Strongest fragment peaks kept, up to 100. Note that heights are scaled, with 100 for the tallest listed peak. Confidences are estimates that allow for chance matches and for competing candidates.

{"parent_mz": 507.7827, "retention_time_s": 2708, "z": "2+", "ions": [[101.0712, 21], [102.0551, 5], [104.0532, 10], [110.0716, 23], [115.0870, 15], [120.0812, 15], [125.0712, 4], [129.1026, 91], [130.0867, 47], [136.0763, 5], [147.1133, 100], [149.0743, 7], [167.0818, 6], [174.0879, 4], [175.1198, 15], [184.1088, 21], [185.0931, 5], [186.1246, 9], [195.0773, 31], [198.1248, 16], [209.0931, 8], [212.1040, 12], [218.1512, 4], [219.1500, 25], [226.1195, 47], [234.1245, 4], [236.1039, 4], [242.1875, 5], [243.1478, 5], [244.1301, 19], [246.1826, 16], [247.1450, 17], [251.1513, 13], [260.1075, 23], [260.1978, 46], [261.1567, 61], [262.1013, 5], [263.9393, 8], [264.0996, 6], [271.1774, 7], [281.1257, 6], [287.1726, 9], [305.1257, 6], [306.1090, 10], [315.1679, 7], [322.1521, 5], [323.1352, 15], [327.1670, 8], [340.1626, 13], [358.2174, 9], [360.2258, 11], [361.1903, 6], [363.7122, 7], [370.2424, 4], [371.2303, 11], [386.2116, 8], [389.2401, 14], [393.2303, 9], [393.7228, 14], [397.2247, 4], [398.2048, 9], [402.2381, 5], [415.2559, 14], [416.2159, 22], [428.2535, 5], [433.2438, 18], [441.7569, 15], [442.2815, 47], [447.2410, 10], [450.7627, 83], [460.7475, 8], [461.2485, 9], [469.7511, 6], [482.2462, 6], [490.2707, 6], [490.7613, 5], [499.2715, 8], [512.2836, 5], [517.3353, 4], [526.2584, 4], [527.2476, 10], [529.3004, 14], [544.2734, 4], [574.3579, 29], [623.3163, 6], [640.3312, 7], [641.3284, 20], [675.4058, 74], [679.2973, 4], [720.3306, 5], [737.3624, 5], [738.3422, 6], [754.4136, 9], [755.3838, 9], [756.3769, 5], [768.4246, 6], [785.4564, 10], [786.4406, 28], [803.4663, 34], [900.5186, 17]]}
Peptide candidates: {"NPQTGKEIK": "99%"}
Modifications: none; Formula: C43H75N13O15; Calculated mass: 1013.5506 Da; Error: +0.3 ppm; Share of listed intensity explained: 59%
Marked peaks:
mz,ion
101.0712,Q immonium
102.0551,E immonium
129.1026,y1-H2O
130.0867,y1-NH3
147.1133,y1
184.1088,a2
186.1246,int(GK)
195.0773,b2-NH3
198.1248,int(PQ-CO)
212.1040,b2
226.1195,int(PQ)
242.1875,y2-H2O
260.1978,y2
287.1726,int(TGK)
315.1679,int(GKE)
322.1521,b3-H2O
323.1352,b3-NH3
327.1670,int(PQT)
340.1626,b3
371.2303,y3-H2O
389.2401,y3
393.2303,y7-H2O 2+
393.7228,y7-NH3 2+
402.2381,y7 2+
416.2159,int(TGKE)
428.2535,int(GKEI)
441.7569,y8-H2O 2+
450.7627,y8 2+
499.2715,p-NH3 2+
512.2836,int(PQTGK)
517.3353,y4
574.3579,y5
641.3284,int(PQTGKE)
675.4058,y6
737.3624,b7-H2O
738.3422,b7-NH3
785.4564,y7-H2O
786.4406,y7-NH3
803.4663,y7
900.5186,y8

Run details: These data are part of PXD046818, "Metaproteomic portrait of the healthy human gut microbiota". Experimental condition: organism: human gut metagenome; material: feces; clinical group: healthy. Proteolysis: trypsin. Instrument = orbitrap; fragmentation = HCD.